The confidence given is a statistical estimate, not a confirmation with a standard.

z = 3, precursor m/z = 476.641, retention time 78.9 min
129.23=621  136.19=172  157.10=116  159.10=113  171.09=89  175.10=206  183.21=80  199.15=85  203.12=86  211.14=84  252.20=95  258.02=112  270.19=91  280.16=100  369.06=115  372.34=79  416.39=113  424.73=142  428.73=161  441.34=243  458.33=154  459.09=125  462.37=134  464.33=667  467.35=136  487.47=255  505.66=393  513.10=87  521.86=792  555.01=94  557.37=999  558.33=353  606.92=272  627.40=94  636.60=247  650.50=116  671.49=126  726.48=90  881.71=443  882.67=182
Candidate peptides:
1. (+43.01)-IYVKPLLAALKR (prob. 85%)
Formula: C68H118N18O15; Theoretical neutral mass: 1426.9024 Da; Cleavages seen: 7 of 11; Protein: Phosphoribosylformylglycinamidine cyclo-ligase (purM, A0AAX3WL74); Neutral mass: 1426.901 Da
Peaks accounted for: 129.23 a_1; 136.19 imm(Y); 157.10 b_1; 175.10 y_1; 416.39 y_3; 424.73 y_11(3+); 441.34 y_8(2+); 462.37 b_8-18(2+); 487.47 y_4; 505.66 y_9(2+); 627.40 b_11(2+) or b_5-17; 636.60 y_11(2+); 671.49 y_6; 881.71 y_8; 882.67 y_8 13C

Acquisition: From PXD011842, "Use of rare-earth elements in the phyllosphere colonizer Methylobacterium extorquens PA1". Organism: Methylorubrum extorquens PA1. Sample conditions: strain: PA1; material: bacterial cells; setting: in planta (Arabidopsis thaliana phyllosphere). Protein digestion was performed with trypsin. MS2 spectra: HCD, acquired on Orbitrap Fusion. MS2 resolution: low (0.5 m/z tolerance).